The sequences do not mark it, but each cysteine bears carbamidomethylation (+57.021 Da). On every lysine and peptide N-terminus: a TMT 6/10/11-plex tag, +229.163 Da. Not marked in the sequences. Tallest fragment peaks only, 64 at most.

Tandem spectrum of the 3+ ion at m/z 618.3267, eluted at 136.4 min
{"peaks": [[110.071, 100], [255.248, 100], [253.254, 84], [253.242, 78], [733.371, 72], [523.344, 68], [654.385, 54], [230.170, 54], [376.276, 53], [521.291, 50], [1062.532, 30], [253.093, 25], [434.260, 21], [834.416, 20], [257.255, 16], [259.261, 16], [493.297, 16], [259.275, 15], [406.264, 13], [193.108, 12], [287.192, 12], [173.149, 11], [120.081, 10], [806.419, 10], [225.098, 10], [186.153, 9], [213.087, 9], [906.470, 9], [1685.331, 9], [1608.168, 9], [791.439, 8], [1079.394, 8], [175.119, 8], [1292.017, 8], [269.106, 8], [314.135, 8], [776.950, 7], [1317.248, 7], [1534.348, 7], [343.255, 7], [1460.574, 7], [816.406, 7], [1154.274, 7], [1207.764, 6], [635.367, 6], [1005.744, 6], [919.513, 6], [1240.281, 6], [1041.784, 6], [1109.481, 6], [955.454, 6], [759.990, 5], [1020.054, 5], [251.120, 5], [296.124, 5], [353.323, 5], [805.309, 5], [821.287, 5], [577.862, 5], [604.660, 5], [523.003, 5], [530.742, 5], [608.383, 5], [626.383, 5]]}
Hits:
  GFSPDTIDHMFK | 0.99
Modifications: only the fixed ones
Chemical formula: C79[13C]8H131N17[15N]2O23S
Mass error: -0.7 ppm
Intensity explained: 56%
Bonds covered: 10 of 11
Protein: NADH dehydrogenase (Ubiquinone) 1 alpha subcomplex subunit 10 (MGAL_10B001464, A0A8B6EMD6)
Protein positions: 383-394
Taxon: Mytilus galloprovincialis
Observed mass: 1851.958 Da
Residues whose order the peaks leave open: P4-D5
Explained peaks:
mz,ion
110.07,imm(H)
120.08,imm(F)
213.09,int. PD
225.10,int. DH-CO
230.17,cleaved tag
253.09,int. DH
269.11,int. HM
287.19,b1
296.12,int. PDT-H2O
314.14,int. PDT
376.28,y1
406.26,a2
434.26,b2
493.30,a3
521.29,b3
523.34,y2
654.39,y3
733.37,b5
791.44,y4
806.42,a6
816.41,b6-H2O
834.42,b6
906.47,y5
1062.53,b8

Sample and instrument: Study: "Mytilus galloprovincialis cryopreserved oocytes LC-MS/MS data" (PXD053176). The specimen is from Mytilus galloprovincialis. Sample conditions: material: oocytes; multiplexed conditions: seawater control, DMSO 1.5 M, ethylene glycol 1.5 M, each cryoprotectant with flash freezing or monitored slow freezing; fraction: 6. Peptides were produced with trypsin as the protease. The mass spectrometer used for acquisition was LTQ Orbitrap Elite.